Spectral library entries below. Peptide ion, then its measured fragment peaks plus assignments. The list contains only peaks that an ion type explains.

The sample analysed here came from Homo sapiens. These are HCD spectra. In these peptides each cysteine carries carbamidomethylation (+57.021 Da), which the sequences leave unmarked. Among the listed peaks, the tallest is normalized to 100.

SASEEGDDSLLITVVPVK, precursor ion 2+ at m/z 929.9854
131.081	4	a2
147.112	14	y1
159.076	15	b2
169.133	4	VP-CO internal
197.127	10	VP internal
199.070	6	SE-H2O internal
217.081	13	SE internal
228.097	10	b3-H2O
246.107	5	b3
328.114	4	SEE-H2O internal
343.233	100	y3
346.122	10	SEE internal
357.141	18	b4-H2O
375.150	4	b4
442.301	36	y4
486.185	5	b5-H2O
541.371	5	y5
642.415	35	y6
755.496	20	y7
868.586	24	y8
1068.697	9	y10
1086.457	6	b11-H2O
1183.724	12	y11
1298.746	5	y12
1355.780	39	y13
1484.807	17	y14
Probability: 0.99

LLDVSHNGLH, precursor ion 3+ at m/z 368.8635
110.071	54	immonium H
156.076	100	y1
187.107	69	VS internal
197.103	4	SH-CO internal
199.180	67	a2
201.123	10	LD-CO internal
215.102	17	DV internal
225.098	14	SH internal
227.175	9	b2
229.118	22	LD internal
289.145	23	y5++
323.655	5	y6-H2O++
326.182	10	y3
332.661	53	y6++
382.195	24	y7++
396.162	8	SHNG internal
422.216	10	y4-H2O
423.198	7	y4-NH3
430.704	5	y8-H2O++
431.198	9	y8-NH3++
439.190	5	DVSH internal
439.708	46	y8++
496.250	24	y9++
577.283	23	y5
646.304	9	y6-H2O
664.315	54	y6
763.385	10	y7
836.419	6	b8
878.408	10	y8
Probability: 0.99

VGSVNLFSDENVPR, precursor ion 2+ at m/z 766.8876
120.081	44	immonium F
129.103	8	a2
157.097	7	b2
175.119	14	y1
214.119	8	VN internal
226.118	22	b3-H2O
244.092	8	EN internal
244.129	23	b3
272.172	34	y2
325.188	10	b4-H2O
440.214	14	b5-NH3
614.326	19	y5
729.349	11	y6
816.385	55	y7
963.454	100	y8
1076.538	30	y9
1190.580	52	y10
Probability: 0.99